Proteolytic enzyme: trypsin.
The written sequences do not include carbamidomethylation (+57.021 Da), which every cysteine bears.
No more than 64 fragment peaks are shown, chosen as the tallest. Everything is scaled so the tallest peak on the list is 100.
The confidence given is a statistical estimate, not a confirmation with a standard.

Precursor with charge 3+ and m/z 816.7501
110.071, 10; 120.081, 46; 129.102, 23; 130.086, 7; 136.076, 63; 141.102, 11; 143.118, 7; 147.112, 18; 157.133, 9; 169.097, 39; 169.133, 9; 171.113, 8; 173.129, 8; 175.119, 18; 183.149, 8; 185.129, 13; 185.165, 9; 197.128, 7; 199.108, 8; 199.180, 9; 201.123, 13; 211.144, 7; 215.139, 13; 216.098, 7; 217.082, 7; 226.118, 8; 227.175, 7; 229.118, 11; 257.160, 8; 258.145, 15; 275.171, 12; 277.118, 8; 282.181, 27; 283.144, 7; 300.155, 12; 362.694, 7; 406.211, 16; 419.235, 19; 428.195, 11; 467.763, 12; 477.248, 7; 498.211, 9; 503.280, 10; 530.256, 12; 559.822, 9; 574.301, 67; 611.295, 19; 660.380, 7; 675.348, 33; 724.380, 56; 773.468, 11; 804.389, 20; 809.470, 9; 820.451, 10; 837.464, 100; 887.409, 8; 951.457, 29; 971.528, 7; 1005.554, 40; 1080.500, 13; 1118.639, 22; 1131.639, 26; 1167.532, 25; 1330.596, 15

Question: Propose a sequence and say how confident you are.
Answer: HNM(+15.99)VLLLPALYSEFETPAMQK (prob. 99%)

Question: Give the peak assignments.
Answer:
110.07	Imm-H
120.08	Imm-F
129.10	y1-H2O
130.09	y1-NH3
136.08	Imm-Y
141.10	internal PA-CO
147.11	y1
157.13	internal AL-CO
169.10	internal PA
171.11	internal TP-CO
183.15	internal LP-CO
185.13	internal AL
199.11	internal TP
199.18	internal LL-CO
211.14	internal LP
217.08	internal SE
227.18	internal LL
257.16	y2-H2O
258.15	y2-NH3
275.17	y2
277.12	internal EF
282.18	internal LPA
362.69	b6²⁺
406.21	y3
419.24	b7²⁺
428.20	internal PAMQ
467.76	b8²⁺
477.25	y4
498.21	b4
503.28	b9²⁺
559.82	b10²⁺
574.30	y5
611.30	b5
660.38	b6-CH4SO
675.35	y6
724.38	b6
773.47	b7-CH4SO
804.39	y7
809.47	a7
837.46	b7
951.46	y8
1005.55	b9
1080.50	y9
1118.64	b10
1167.53	y10
1330.60	y11

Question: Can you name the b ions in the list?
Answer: b4, b5, b6, b7, b8, b9 and b10.

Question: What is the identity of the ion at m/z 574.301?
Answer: m/z 574.301 is assigned as y5, that is, the last 5 residues (PAMQK), charge 1+.

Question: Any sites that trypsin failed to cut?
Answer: No, none.